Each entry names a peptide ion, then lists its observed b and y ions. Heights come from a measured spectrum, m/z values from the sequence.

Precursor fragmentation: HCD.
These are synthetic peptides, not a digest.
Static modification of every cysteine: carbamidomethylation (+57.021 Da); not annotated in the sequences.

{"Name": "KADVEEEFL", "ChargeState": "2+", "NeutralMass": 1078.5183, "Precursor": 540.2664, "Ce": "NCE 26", "mz_values": [132.10, 279.17, 315.17, 401.18, 414.23, 543.28, 666.30, 672.32, 801.36, 948.43], "intensity_values": [411, 317, 15, 34, 45, 73, 9, 139, 999, 726], "assignment": ["y1", "y2", "b3", "b7^2", "b4", "b5", "y5", "b6", "b7", "b8"]}

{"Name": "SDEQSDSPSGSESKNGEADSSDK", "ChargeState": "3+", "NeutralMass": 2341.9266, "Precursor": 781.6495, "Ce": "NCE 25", "mz_values": [203.07, 332.11, 436.20, 460.17, 525.74, 547.20, 569.25, 622.27, 633.78, 662.23, 677.29, 705.80, 749.26, 768.31, 797.84, 808.33, 841.36, 898.87, 922.37, 942.39, 1006.42, 1070.94], "intensity_values": [179, 198, 49, 184, 22, 100, 32, 31, 31, 43, 33, 67, 66, 19, 529, 26, 424, 497, 29, 999, 315, 97], "assignment": ["b2", "b3", "y4", "b4", "y10^2", "b5", "y11^2", "y6", "y12^2", "b6", "y13^2", "y14^2", "b7", "b15^2", "y16^2", "y8", "y17^2", "y18^2", "y9", "y19^2", "y20^2", "y21^2"]}

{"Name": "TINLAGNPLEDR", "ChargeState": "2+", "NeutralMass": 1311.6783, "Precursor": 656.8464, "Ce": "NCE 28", "mz_values": [175.12, 215.14, 290.15, 329.18, 419.19, 442.27, 492.76, 513.30, 532.27, 549.78, 629.33, 684.37, 743.37, 800.39, 871.43, 984.51, 1098.55], "intensity_values": [86, 391, 54, 594, 57, 184, 29, 75, 32, 125, 407, 35, 155, 949, 999, 241, 567], "assignment": ["y1", "b2", "y2", "b3", "y3", "b4", "y9^2", "b5", "y4", "y10^2", "y5", "b7", "y6", "y7", "y8", "y9", "y10"]}

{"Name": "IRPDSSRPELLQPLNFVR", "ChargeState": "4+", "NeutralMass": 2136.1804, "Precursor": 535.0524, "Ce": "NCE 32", "mz_values": [175.12, 268.15, 270.19, 274.19, 324.70, 346.85, 373.22, 384.54, 406.72, 421.26, 455.25, 464.92, 482.27, 497.28, 519.77, 535.30, 569.30, 576.31, 622.01, 632.85, 648.38, 675.37, 696.88, 745.44, 801.95, 812.44, 858.97, 873.49, 1012.56, 1151.62], "intensity_values": [95, 5, 43, 43, 2, 9, 226, 4, 22, 102, 7, 4, 50, 6, 395, 750, 3, 999, 2, 984, 116, 10, 824, 613, 13, 5, 6, 11, 3, 2], "assignment": ["y1", "y4^2", "b2", "y2", "y5^2", "b9^3", "y6^2", "b10^3", "b7^2", "y3", "b8^2", "b12^3", "b4", "b13^3", "b9^2", "y4", "b5", "b10^2", "b16^3", "b11^2", "y5", "y17^3", "b12^2", "y6", "b14^2", "b7", "b15^2", "y7", "y17^2", "b10"]}

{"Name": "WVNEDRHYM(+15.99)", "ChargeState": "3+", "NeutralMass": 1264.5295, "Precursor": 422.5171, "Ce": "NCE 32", "mz_values": [166.05, 286.15, 311.64, 329.12, 369.16, 433.68, 466.18, 490.70, 529.24, 540.23, 622.28, 737.30, 866.35, 980.39], "intensity_values": [999, 38, 77, 524, 107, 62, 97, 610, 31, 426, 95, 214, 226, 238], "assignment": ["y1", "b2", "y4^2", "y2", "y5^2", "y6^2", "y3", "y7^2", "b4", "y8^2", "y4", "y5", "y6", "y7"]}

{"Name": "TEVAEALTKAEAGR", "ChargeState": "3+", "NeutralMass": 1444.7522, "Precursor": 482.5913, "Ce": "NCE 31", "mz_values": [175.12, 231.10, 232.14, 252.13, 303.18, 316.18, 330.17, 366.70, 423.25, 458.76, 503.26, 523.29, 558.80, 572.30, 608.34, 631.35, 636.33, 672.86, 732.40, 845.48, 916.52, 1045.56, 1116.60], "intensity_values": [135, 687, 34, 19, 147, 47, 61, 63, 138, 333, 301, 349, 847, 20, 999, 252, 64, 102, 455, 196, 127, 69, 28], "assignment": ["y1", "b2", "y2", "y5^2", "y3", "y6^2", "b3", "y7^2", "y8^2", "y9^2", "y5", "y10^2", "y11^2", "b11^2", "y12^2", "y6", "b13^2", "y13^2", "y7", "y8", "y9", "y10", "y11"]}

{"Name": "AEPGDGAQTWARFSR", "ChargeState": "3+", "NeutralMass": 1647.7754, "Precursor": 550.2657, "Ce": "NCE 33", "mz_values": [175.12, 201.09, 262.15, 318.68, 409.22, 411.72, 462.25, 526.28, 561.79, 565.32, 590.30, 636.36, 647.82, 676.33, 694.32, 724.86, 789.38], "intensity_values": [41, 128, 9, 5, 19, 8, 27, 51, 40, 4, 529, 3, 292, 999, 6, 807, 5], "assignment": ["y1", "b2", "y2", "y5^2", "y3", "y6^2", "y7^2", "y8^2", "y9^2", "y4", "y10^2", "y5", "y11^2", "y12^2", "b13^2", "y13^2", "y14^2"]}

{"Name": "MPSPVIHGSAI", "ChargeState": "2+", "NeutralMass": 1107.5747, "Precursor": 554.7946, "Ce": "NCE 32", "mz_values": [132.10, 203.14, 229.10, 290.17, 316.13, 347.19, 381.70, 397.23, 410.21, 440.75, 453.73, 484.25, 489.27, 512.25, 597.34, 625.34, 696.40, 762.40, 793.46, 819.42, 880.49, 906.45, 977.54], "intensity_values": [128, 131, 266, 11, 449, 43, 30, 444, 46, 57, 95, 736, 550, 41, 281, 53, 115, 42, 999, 15, 568, 21, 540], "assignment": ["y1", "y2", "b2", "y3", "b3", "y4", "b7^2", "y8^2", "b8^2", "y9^2", "b9^2", "y5", "y10^2", "b5", "y6", "b6", "y7", "b7", "y8", "b8", "y9", "b9", "y10"]}

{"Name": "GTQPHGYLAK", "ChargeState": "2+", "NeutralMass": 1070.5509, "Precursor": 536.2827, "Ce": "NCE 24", "mz_values": [147.11, 159.08, 218.15, 287.14, 331.23, 344.69, 393.22, 457.25, 507.77, 521.25, 551.32, 578.27, 688.38, 785.43, 854.42, 913.49, 925.45], "intensity_values": [104, 68, 63, 75, 35, 36, 193, 52, 47, 55, 121, 35, 54, 999, 61, 44, 115], "assignment": ["y1", "b2", "y2", "b3", "y3", "y6^2", "y7^2", "y8^2", "y9^2", "b5", "y5", "b6", "y6", "y7", "b8", "y8", "b9"]}

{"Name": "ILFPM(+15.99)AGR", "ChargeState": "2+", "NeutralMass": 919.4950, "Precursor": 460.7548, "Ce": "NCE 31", "mz_values": [175.12, 225.61, 227.18, 232.14, 274.14, 303.18, 347.67, 374.24, 450.21, 547.27, 694.33, 807.42], "intensity_values": [41, 5, 765, 10, 735, 50, 440, 27, 105, 999, 745, 182], "assignment": ["y1", "y4^2", "b2", "y2", "y5^2", "y3", "y6^2", "b3", "y4", "y5", "y6", "y7"]}

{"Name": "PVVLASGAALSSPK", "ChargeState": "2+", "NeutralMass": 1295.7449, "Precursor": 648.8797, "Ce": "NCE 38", "mz_values": [147.11, 197.13, 244.17, 296.20, 331.20, 409.28, 418.23, 480.32, 501.28, 531.31, 567.35, 602.35, 624.37, 673.39, 695.41, 730.41, 766.45, 817.44, 888.48, 966.56, 1001.56, 1100.63, 1199.70], "intensity_values": [46, 999, 226, 480, 145, 70, 129, 17, 2, 71, 8, 58, 6, 19, 7, 67, 5, 131, 170, 2, 119, 100, 15], "assignment": ["y1", "b2", "y2", "b3", "y3", "b4", "y4", "b5", "y11^2", "y5", "b6", "y6", "b7", "y7", "b8", "y8", "b9", "y9", "y10", "b11", "y11", "y12", "y13"]}

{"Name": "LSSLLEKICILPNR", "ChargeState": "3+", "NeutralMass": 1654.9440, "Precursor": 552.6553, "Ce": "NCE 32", "mz_values": [175.12, 193.61, 201.12, 288.16, 289.16, 386.21, 401.24, 443.25, 499.30, 507.30, 571.82, 612.38, 628.36, 684.91, 728.42, 771.46, 771.94, 884.55, 885.50, 1013.59, 1044.58, 1142.64], "intensity_values": [233, 32, 807, 121, 48, 872, 45, 122, 373, 327, 324, 215, 816, 322, 999, 73, 803, 63, 359, 104, 56, 106], "assignment": ["y1", "y3^2", "b2", "b3", "y2", "y3", "b4", "y7^2", "y4", "y8^2", "y9^2", "y5", "y10^2", "y11^2", "y12^2", "b7", "y13^2", "b8", "y7", "y8", "b9", "y9"]}